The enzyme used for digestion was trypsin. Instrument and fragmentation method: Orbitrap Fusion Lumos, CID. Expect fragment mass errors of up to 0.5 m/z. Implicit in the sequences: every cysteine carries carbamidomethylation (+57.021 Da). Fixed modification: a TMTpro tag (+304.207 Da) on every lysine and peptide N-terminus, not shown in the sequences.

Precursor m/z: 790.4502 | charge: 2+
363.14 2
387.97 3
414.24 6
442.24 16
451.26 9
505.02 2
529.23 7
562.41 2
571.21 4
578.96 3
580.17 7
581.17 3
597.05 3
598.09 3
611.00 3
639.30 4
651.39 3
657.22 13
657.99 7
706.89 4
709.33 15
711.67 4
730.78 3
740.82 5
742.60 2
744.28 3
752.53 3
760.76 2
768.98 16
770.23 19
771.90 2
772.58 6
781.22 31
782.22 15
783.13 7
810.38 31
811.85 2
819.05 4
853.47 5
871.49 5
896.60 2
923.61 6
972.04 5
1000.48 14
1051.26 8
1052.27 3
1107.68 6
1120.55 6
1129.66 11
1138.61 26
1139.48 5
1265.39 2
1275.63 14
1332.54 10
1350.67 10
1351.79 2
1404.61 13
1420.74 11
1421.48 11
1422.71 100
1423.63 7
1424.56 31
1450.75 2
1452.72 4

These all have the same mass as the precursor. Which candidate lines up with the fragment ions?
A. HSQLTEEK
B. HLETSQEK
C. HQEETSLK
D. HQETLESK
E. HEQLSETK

Select A (HSQLTEEK). How many b and y ions does each candidate match? 14 for A, 7 for B, 7 for C, 4 for D and 6 for E.

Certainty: very strong, 99%
Identified fragments: 451.26 y1; 580.17 y2; 709.33 y3; 810.38 y4; 923.61 y5; 1138.61 y7; 442.24 b1; 529.23 b2; 657.22 b3; 770.23 b4; 871.49 b5; 1000.48 b6; 1129.66 b7; 1120.55 y7-H2O; 639.30 b3-H2O; 853.47 b5-H2O; 414.24 a1; 781.22 precursor-H2O++; 581.17 y2 13C; 1139.48 y7 13C